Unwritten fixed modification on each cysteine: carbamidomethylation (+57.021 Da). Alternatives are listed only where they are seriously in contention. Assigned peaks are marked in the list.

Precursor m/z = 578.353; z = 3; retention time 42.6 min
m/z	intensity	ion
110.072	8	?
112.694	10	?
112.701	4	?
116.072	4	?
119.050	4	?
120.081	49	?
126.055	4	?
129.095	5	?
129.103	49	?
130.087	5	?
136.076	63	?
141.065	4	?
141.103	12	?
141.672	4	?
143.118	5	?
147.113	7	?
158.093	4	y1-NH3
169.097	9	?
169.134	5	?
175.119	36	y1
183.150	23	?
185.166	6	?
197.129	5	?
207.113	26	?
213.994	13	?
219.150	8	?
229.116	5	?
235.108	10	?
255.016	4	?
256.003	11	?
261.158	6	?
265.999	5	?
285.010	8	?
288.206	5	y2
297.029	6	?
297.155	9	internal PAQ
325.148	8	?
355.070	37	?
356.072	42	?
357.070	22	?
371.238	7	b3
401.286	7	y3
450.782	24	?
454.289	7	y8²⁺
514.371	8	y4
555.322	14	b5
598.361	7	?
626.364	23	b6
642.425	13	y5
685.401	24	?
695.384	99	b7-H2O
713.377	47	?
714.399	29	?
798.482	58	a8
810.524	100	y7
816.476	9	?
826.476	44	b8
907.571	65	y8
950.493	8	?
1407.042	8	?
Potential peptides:
1) RLTPSASLPPAQLLLR - 0.99
PTMs: none
Chemical formula: C78H137N23O21
Bond coverage: 10 of 15
Protein match: ATP synthase F(1) complex subunit beta, mitochondrial (ATP5F1B, P06576)
Location: 19-34
Species: Homo sapiens

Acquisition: Organism(s): Homo sapiens. The proteins underwent trypsin digestion. Ion dissociation was performed by HCD.